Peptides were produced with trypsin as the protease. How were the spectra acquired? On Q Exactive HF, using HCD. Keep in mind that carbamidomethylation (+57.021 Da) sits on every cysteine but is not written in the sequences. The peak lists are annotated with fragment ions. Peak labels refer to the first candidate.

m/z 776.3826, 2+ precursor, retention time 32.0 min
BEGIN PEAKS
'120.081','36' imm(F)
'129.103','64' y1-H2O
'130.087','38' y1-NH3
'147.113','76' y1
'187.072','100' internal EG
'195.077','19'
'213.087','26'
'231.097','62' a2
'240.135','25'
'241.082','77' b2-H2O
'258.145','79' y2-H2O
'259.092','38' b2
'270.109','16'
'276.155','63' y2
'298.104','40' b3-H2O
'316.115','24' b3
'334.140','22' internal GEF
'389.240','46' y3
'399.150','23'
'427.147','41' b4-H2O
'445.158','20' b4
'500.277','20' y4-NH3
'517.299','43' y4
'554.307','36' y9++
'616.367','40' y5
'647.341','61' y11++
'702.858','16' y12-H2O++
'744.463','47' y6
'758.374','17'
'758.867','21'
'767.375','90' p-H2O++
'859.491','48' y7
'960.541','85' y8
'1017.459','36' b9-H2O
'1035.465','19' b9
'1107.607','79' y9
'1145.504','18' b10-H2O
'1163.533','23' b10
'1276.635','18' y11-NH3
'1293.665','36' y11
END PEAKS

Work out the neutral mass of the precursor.
1550.751 Da, where the mass equals 2 times (m/z − 1.00728).

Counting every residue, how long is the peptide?
13 residues long.

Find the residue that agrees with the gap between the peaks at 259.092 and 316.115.
The separation is 57.023, consistent with glycine (G) at residue mass 57.021.

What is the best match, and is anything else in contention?
EEGEFTDKVQIEK
Match confidence: very strong

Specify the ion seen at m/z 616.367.
m/z 616.367 = y5; the last 5 residues (VQIEK), charge 1+.

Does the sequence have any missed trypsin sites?
1, namely after K8.

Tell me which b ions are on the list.
b2, b3, b4, b9 and b10.